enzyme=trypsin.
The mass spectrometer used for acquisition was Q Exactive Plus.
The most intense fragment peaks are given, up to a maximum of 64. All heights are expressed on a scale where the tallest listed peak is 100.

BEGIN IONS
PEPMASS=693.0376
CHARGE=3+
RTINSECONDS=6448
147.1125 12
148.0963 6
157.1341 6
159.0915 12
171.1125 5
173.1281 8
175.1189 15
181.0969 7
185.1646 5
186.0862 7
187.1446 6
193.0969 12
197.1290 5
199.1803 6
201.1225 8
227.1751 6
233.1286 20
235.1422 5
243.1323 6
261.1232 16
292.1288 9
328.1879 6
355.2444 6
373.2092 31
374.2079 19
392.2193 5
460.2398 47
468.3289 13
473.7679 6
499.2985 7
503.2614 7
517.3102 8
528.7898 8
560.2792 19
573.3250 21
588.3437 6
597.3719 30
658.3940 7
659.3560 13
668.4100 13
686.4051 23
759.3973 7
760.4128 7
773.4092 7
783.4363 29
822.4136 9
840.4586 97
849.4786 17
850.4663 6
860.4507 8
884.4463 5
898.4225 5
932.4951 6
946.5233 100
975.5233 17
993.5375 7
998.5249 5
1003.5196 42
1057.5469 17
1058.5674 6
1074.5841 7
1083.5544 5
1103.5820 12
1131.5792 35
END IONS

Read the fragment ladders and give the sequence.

Given a precursor m/z of 693.0376 and a charge of 3+, the neutral mass equals 2076.091 Da.

In the y series, reading runs from the C-terminus and begins at water plus a proton (19.018):
y1 147.1125: +128.0947 = K
y3 373.2092: +226.0967 = possibly E + P (order not shown)
y4 460.2398: +87.0306 = S
y5 573.3250: +113.0852 = L/I
y6 686.4051: +113.0801 = L/I
y7 849.4786: +163.0735 = Y
y8 946.5233: +97.0447 = P
y9 1074.5841: +128.0608 = Q
From the final y ion to the whole peptide (MH+): 1002.51 = an unresolved gap

b series, reading in from the N-terminus, initial value a proton (1.007):
b(n) 355.2444: +354.2371 = an unresolved gap
b(n) 468.3289: +113.0845 = L/I
b(n) 597.3719: +129.0430 = E
b(n) 668.4100: +71.0381 = A
b(n) 783.4363: +115.0263 = D
b(n) 840.4586: +57.0223 = G
b(n) 1003.5196: +163.0610 = Y
b(n) 1131.5792: +128.0596 = Q

Putting the steps together: {354.2371}LEADGYQPYLLS{226.0967}K. This is not a full sequence. Any L could be I.

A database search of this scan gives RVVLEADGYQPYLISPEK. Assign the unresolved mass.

Gap 354.2371 -> RVV (354.238)
Gap 226.0967 -> PE (226.095)
Peptide mass: 2076.089 Da (calculated).

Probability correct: 99%
Ions assigned: 147.1125 y1+, 173.1281 int(IS-CO), 199.1803 int(LI-CO), 201.1225 int(IS), 227.1751 int(LI), 233.1286 int(PY-CO), 243.1323 int(LE), 261.1232 int(PY), 292.1288 int(YQ), 355.2444 b3+, 373.2092 y3+, 374.2079 int(PYL), 392.2193 b7++, 460.2398 y4+, 468.3289 b4+, 473.7679 y8++, 528.7898 y9-H2O++, 573.3250 y5+, 597.3719 b5+, 668.4100 b6+, 686.4051 y6+, 783.4363 b7+, 840.4586 b8+, 849.4786 y7+, 946.5233 y8+, 975.5233 a9+, 1003.5196 b9+, 1057.5469 y9-NH3+, 1074.5841 y9+, 1103.5820 a10+, 1131.5792 b10+